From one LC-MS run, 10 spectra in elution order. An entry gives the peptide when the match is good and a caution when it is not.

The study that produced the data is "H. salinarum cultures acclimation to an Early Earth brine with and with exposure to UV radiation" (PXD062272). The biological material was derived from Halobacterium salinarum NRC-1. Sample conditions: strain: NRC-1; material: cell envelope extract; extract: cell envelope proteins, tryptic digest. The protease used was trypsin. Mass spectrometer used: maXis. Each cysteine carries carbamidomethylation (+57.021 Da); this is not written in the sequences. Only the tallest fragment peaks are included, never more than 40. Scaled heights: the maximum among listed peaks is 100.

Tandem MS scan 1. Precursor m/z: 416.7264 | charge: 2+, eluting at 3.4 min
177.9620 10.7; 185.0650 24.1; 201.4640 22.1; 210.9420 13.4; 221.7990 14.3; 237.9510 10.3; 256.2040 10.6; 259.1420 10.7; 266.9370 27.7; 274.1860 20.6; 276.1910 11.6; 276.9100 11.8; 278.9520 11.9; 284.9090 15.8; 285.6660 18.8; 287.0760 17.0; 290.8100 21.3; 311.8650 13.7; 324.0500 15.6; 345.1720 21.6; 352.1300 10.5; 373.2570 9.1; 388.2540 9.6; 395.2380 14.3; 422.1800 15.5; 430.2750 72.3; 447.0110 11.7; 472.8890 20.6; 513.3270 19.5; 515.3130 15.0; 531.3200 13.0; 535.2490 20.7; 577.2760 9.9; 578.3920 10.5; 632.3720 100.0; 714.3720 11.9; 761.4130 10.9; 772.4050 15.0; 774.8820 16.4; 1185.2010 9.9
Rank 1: AETTGVVR (99%)
Elemental formula: C34H61N11O13
Ions assigned:
177.9620 10.7 none; 185.0650 24.1 none; 201.4640 22.1 none; 210.9420 13.4 none; 221.7990 14.3 none; 237.9510 10.3 none; 256.2040 10.6 none; 259.1420 10.7 none; 266.9370 27.7 none; 274.1860 20.6 y2; 276.1910 11.6 none; 276.9100 11.8 none; 278.9520 11.9 none; 284.9090 15.8 none; 285.6660 18.8 none; 287.0760 17.0 none; 290.8100 21.3 none; 311.8650 13.7 none; 324.0500 15.6 none; 345.1720 21.6 none; 352.1300 10.5 none; 373.2570 9.1 y3; 388.2540 9.6 none; 395.2380 14.3 none; 422.1800 15.5 none; 430.2750 72.3 y4; 447.0110 11.7 none; 472.8890 20.6 none; 513.3270 19.5 none; 515.3130 15.0 none; 531.3200 13.0 y5; 535.2490 20.7 none; 577.2760 9.9 none; 578.3920 10.5 none; 632.3720 100.0 y6; 714.3720 11.9 none; 761.4130 10.9 y7; 772.4050 15.0 none; 774.8820 16.4 none; 1185.2010 9.9 none

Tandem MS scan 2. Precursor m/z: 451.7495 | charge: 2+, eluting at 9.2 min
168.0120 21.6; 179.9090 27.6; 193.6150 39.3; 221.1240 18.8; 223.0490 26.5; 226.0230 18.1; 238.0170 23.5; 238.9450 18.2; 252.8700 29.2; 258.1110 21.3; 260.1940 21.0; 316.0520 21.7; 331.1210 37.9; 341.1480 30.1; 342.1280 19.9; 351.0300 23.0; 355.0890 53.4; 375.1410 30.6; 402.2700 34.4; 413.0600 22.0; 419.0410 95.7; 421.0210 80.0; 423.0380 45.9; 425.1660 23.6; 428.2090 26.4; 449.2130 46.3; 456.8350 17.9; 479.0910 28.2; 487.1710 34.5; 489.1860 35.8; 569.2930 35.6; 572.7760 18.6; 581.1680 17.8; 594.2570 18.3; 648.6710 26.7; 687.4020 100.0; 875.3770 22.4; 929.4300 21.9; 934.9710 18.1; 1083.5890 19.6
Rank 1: SGADAVAALK (65%)
Ions assigned:
168.0120 21.6 none; 179.9090 27.6 none; 193.6150 39.3 none; 221.1240 18.8 none; 223.0490 26.5 none; 226.0230 18.1 none; 238.0170 23.5 none; 238.9450 18.2 none; 252.8700 29.2 none; 258.1110 21.3 none; 260.1940 21.0 y2; 316.0520 21.7 none; 331.1210 37.9 b4; 341.1480 30.1 none; 342.1280 19.9 none; 351.0300 23.0 none; 355.0890 53.4 none; 375.1410 30.6 none; 402.2700 34.4 y4; 413.0600 22.0 none; 419.0410 95.7 none; 421.0210 80.0 none; 423.0380 45.9 none; 425.1660 23.6 none; 428.2090 26.4 none; 449.2130 46.3 none; 456.8350 17.9 none; 479.0910 28.2 none; 487.1710 34.5 none; 489.1860 35.8 none; 569.2930 35.6 none; 572.7760 18.6 none; 581.1680 17.8 none; 594.2570 18.3 none; 648.6710 26.7 none; 687.4020 100.0 y7; 875.3770 22.4 none; 929.4300 21.9 none; 934.9710 18.1 none; 1083.5890 19.6 none

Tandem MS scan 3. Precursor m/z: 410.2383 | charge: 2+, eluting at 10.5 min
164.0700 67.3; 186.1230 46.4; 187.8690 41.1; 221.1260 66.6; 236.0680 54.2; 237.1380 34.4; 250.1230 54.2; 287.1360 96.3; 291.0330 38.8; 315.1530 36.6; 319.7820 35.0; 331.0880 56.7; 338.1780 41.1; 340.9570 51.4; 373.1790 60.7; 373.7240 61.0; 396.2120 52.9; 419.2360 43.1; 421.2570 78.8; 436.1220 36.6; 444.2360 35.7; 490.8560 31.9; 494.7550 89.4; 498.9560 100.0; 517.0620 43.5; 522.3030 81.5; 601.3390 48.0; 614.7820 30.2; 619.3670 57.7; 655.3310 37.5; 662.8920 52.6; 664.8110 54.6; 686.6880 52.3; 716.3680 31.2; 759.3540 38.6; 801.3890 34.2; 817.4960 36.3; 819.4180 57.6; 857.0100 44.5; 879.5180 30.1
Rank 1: LSPTFVR (65%)
Ions assigned:
164.0700 67.3 none; 186.1230 46.4 none; 187.8690 41.1 none; 221.1260 66.6 none; 236.0680 54.2 none; 237.1380 34.4 none; 250.1230 54.2 none; 287.1360 96.3 none; 291.0330 38.8 none; 315.1530 36.6 none; 319.7820 35.0 none; 331.0880 56.7 none; 338.1780 41.1 none; 340.9570 51.4 none; 373.1790 60.7 none; 373.7240 61.0 none; 396.2120 52.9 none; 419.2360 43.1 none; 421.2570 78.8 y3; 436.1220 36.6 none; 444.2360 35.7 none; 490.8560 31.9 none; 494.7550 89.4 none; 498.9560 100.0 none; 517.0620 43.5 none; 522.3030 81.5 y4; 601.3390 48.0 y5-H2O; 614.7820 30.2 none; 619.3670 57.7 y5; 655.3310 37.5 none; 662.8920 52.6 none; 664.8110 54.6 none; 686.6880 52.3 none; 716.3680 31.2 none; 759.3540 38.6 none; 801.3890 34.2 none; 817.4960 36.3 none; 819.4180 57.6 none; 857.0100 44.5 none; 879.5180 30.1 none

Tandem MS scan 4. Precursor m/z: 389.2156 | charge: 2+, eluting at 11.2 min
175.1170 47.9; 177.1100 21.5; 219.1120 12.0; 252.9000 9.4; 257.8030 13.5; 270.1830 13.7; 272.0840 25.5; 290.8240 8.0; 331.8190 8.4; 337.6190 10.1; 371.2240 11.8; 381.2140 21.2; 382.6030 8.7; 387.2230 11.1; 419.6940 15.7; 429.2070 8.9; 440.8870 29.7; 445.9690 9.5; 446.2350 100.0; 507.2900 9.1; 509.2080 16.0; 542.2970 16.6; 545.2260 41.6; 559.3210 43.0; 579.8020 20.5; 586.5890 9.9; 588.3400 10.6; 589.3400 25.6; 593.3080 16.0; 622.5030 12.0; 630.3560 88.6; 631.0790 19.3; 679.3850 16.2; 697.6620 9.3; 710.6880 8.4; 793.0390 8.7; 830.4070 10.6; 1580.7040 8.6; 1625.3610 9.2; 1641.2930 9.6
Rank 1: FAIGVDR (85%)
Elemental formula: C35H56N10O10
Ions assigned:
175.1170 47.9 y1; 177.1100 21.5 none; 219.1120 12.0 b2; 252.9000 9.4 none; 257.8030 13.5 none; 270.1830 13.7 internal-IGV; 272.0840 25.5 none; 290.8240 8.0 none; 331.8190 8.4 none; 337.6190 10.1 none; 371.2240 11.8 none; 381.2140 21.2 none; 382.6030 8.7 none; 387.2230 11.1 none; 419.6940 15.7 none; 429.2070 8.9 y4-NH3; 440.8870 29.7 none; 445.9690 9.5 none; 446.2350 100.0 y4; 507.2900 9.1 none; 509.2080 16.0 none; 542.2970 16.6 y5-NH3; 545.2260 41.6 none; 559.3210 43.0 y5; 579.8020 20.5 none; 586.5890 9.9 none; 588.3400 10.6 none; 589.3400 25.6 none; 593.3080 16.0 none; 622.5030 12.0 none; 630.3560 88.6 y6; 631.0790 19.3 none; 679.3850 16.2 none; 697.6620 9.3 none; 710.6880 8.4 none; 793.0390 8.7 none; 830.4070 10.6 none; 1580.7040 8.6 none; 1625.3610 9.2 none; 1641.2930 9.6 none

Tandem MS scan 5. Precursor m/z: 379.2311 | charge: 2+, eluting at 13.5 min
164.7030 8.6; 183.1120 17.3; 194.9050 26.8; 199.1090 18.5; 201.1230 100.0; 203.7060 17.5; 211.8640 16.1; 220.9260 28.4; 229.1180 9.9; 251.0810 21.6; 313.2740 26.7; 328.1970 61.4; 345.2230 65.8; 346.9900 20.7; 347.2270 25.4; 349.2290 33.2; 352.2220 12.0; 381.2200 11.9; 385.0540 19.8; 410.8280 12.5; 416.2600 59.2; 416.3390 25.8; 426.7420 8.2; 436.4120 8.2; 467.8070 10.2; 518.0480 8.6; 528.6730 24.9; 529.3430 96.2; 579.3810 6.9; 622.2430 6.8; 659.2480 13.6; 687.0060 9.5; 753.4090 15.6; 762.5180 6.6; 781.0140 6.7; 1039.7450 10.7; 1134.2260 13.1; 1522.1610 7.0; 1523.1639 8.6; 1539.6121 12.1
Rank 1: DILALGR (50%)
Ions assigned:
164.7030 8.6 none; 183.1120 17.3 none; 194.9050 26.8 none; 199.1090 18.5 none; 201.1230 100.0 a2; 203.7060 17.5 none; 211.8640 16.1 none; 220.9260 28.4 none; 229.1180 9.9 b2; 251.0810 21.6 none; 313.2740 26.7 none; 328.1970 61.4 y3-NH3; 345.2230 65.8 y3; 346.9900 20.7 none; 347.2270 25.4 none; 349.2290 33.2 none; 352.2220 12.0 none; 381.2200 11.9 none; 385.0540 19.8 none; 410.8280 12.5 none; 416.2600 59.2 y4; 416.3390 25.8 none; 426.7420 8.2 none; 436.4120 8.2 none; 467.8070 10.2 none; 518.0480 8.6 none; 528.6730 24.9 none; 529.3430 96.2 y5; 579.3810 6.9 none; 622.2430 6.8 none; 659.2480 13.6 none; 687.0060 9.5 none; 753.4090 15.6 none; 762.5180 6.6 none; 781.0140 6.7 none; 1039.7450 10.7 none; 1134.2260 13.1 none; 1522.1610 7.0 none; 1523.1639 8.6 none; 1539.6121 12.1 none

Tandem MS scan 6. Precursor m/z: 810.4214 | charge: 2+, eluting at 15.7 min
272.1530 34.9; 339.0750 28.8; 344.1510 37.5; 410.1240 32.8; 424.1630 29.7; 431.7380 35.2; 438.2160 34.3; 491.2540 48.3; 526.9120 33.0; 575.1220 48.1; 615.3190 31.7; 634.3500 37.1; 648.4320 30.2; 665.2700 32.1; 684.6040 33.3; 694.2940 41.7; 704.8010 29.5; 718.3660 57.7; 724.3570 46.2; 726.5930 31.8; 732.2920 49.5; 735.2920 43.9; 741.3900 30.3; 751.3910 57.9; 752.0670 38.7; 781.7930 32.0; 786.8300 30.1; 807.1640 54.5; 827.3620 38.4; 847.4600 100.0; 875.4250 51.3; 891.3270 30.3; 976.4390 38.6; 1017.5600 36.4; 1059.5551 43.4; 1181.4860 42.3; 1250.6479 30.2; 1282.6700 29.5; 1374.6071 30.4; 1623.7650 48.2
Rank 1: AIGETMAVTIAAGSTAR (65%)
Ions assigned:
272.1530 34.9 none; 339.0750 28.8 none; 344.1510 37.5 none; 410.1240 32.8 none; 424.1630 29.7 none; 431.7380 35.2 none; 438.2160 34.3 none; 491.2540 48.3 y5; 526.9120 33.0 none; 575.1220 48.1 none; 615.3190 31.7 y7-H2O; 634.3500 37.1 none; 648.4320 30.2 none; 665.2700 32.1 none; 684.6040 33.3 none; 694.2940 41.7 none; 704.8010 29.5 none; 718.3660 57.7 y15++; 724.3570 46.2 none; 726.5930 31.8 none; 732.2920 49.5 none; 735.2920 43.9 none; 741.3900 30.3 none; 751.3910 57.9 none; 752.0670 38.7 none; 781.7930 32.0 none; 786.8300 30.1 none; 807.1640 54.5 none; 827.3620 38.4 none; 847.4600 100.0 y9; 875.4250 51.3 none; 891.3270 30.3 none; 976.4390 38.6 none; 1017.5600 36.4 y11; 1059.5551 43.4 none; 1181.4860 42.3 none; 1250.6479 30.2 none; 1282.6700 29.5 none; 1374.6071 30.4 none; 1623.7650 48.2 none

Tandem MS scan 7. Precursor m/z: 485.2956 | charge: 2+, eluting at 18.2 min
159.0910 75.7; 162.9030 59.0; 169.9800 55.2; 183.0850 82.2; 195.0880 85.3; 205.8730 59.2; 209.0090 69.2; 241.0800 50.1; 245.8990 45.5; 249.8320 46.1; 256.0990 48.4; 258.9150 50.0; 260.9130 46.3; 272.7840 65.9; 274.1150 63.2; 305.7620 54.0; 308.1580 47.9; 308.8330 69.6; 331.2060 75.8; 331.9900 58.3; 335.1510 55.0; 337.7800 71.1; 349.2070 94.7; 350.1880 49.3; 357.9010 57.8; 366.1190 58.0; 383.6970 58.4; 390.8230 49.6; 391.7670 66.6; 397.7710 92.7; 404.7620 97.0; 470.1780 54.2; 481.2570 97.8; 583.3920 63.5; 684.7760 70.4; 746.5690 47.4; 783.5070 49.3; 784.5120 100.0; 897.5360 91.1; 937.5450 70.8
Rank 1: WSIPIVVR (60%)
Ions assigned:
159.0910 75.7 imm W; 162.9030 59.0 none; 169.9800 55.2 none; 183.0850 82.2 none; 195.0880 85.3 none; 205.8730 59.2 none; 209.0090 69.2 none; 241.0800 50.1 none; 245.8990 45.5 none; 249.8320 46.1 none; 256.0990 48.4 none; 258.9150 50.0 none; 260.9130 46.3 none; 272.7840 65.9 none; 274.1150 63.2 b2; 305.7620 54.0 none; 308.1580 47.9 none; 308.8330 69.6 none; 331.2060 75.8 none; 331.9900 58.3 none; 335.1510 55.0 none; 337.7800 71.1 none; 349.2070 94.7 none; 350.1880 49.3 none; 357.9010 57.8 none; 366.1190 58.0 none; 383.6970 58.4 none; 390.8230 49.6 none; 391.7670 66.6 none; 397.7710 92.7 none; 404.7620 97.0 none; 470.1780 54.2 none; 481.2570 97.8 none; 583.3920 63.5 y5; 684.7760 70.4 none; 746.5690 47.4 none; 783.5070 49.3 y7; 784.5120 100.0 none; 897.5360 91.1 none; 937.5450 70.8 none

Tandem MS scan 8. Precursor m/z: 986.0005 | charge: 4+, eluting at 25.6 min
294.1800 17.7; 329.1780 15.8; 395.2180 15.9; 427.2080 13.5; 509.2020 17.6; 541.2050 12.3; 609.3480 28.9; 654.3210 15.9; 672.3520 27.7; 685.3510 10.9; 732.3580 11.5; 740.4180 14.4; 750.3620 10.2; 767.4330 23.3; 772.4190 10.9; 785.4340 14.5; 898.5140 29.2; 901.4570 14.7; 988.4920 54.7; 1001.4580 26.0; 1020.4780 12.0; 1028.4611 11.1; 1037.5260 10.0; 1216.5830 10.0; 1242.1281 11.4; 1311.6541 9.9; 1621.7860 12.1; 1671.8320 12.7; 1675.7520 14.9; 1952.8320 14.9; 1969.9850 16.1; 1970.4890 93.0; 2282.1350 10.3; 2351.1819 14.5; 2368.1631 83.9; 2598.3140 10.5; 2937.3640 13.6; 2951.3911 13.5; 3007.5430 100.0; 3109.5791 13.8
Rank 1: no confident match

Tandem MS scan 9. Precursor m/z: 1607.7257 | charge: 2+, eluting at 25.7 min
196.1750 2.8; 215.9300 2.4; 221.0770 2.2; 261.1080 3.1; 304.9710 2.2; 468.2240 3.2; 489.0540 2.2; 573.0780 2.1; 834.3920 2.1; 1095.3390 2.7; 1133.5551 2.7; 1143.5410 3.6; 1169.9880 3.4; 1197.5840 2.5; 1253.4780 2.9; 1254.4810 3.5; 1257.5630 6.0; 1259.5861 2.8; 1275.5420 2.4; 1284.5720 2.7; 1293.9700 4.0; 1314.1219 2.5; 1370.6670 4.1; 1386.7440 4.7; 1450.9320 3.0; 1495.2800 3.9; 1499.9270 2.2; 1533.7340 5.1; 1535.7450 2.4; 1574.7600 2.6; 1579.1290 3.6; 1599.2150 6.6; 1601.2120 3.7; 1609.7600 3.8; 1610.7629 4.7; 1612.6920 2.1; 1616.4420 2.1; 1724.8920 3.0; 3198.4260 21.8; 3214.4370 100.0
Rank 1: AVYQWWTDM[Oxidation]ANADLYLNPGIEAWDEAR (60%)
Ions assigned:
196.1750 2.8 none; 215.9300 2.4 none; 221.0770 2.2 none; 261.1080 3.1 none; 304.9710 2.2 none; 468.2240 3.2 none; 489.0540 2.2 none; 573.0780 2.1 none; 834.3920 2.1 b6; 1095.3390 2.7 none; 1133.5551 2.7 none; 1143.5410 3.6 y10; 1169.9880 3.4 none; 1197.5840 2.5 none; 1253.4780 2.9 none; 1254.4810 3.5 none; 1257.5630 6.0 none; 1259.5861 2.8 none; 1275.5420 2.4 none; 1284.5720 2.7 none; 1293.9700 4.0 none; 1314.1219 2.5 none; 1370.6670 4.1 y12; 1386.7440 4.7 none; 1450.9320 3.0 none; 1495.2800 3.9 none; 1499.9270 2.2 none; 1533.7340 5.1 y13; 1535.7450 2.4 none; 1574.7600 2.6 none; 1579.1290 3.6 none; 1599.2150 6.6 precursor-NH3++; 1601.2120 3.7 none; 1609.7600 3.8 none; 1610.7629 4.7 none; 1612.6920 2.1 none; 1616.4420 2.1 none; 1724.8920 3.0 none; 3198.4260 21.8 none; 3214.4370 100.0 precursor

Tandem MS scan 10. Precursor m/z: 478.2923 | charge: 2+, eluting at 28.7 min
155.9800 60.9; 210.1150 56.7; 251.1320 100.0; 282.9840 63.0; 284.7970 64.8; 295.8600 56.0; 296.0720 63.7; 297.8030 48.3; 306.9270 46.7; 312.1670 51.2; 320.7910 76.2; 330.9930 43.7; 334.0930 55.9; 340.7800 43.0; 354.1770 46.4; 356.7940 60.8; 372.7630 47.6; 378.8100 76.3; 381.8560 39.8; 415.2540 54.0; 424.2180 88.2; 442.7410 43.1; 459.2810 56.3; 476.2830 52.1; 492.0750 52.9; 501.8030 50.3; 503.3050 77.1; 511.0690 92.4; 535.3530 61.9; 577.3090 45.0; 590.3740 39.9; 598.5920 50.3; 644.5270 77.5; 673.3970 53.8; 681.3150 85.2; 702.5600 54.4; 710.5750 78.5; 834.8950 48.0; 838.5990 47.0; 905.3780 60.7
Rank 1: none found